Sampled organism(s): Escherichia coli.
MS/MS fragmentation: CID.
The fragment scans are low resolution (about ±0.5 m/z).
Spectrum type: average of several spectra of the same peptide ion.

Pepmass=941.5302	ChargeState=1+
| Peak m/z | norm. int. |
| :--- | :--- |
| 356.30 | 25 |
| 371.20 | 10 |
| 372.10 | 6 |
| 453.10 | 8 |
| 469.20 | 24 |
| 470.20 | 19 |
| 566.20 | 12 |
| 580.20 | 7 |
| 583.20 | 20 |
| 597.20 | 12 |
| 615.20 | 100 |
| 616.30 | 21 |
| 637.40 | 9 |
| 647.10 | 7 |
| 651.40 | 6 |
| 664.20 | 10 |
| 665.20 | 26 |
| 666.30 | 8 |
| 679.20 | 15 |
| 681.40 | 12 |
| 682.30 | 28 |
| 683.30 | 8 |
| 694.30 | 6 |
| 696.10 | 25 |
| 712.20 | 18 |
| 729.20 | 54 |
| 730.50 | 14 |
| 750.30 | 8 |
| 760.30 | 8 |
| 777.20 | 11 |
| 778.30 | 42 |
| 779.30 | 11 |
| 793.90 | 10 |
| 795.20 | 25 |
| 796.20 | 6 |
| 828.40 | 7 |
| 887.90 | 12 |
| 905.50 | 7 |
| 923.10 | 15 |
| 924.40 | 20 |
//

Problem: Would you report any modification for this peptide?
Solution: No reportable modification.

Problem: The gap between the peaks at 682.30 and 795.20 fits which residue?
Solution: The gap amounts to 112.90; the matching residue is leucine or isoleucine (L/I) at residue mass 113.08.

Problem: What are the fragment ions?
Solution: y5 (615.20), y6 +N (729.20), y7 +V (828.40), b6 (682.30), b7 +L (795.20), y3-H2O (371.20), y5-H2O (597.20), b6-H2O (664.20), b7-H2O (777.20), b7-NH3 (778.30), p-NH3 (924.40), y5 isotope (616.30), b6 isotope (683.30), b7-NH3 isotope (779.30), b7 isotope (796.20)

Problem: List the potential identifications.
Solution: LVNPEELK (confident, 99%)

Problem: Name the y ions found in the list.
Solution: y5, y6 and y7.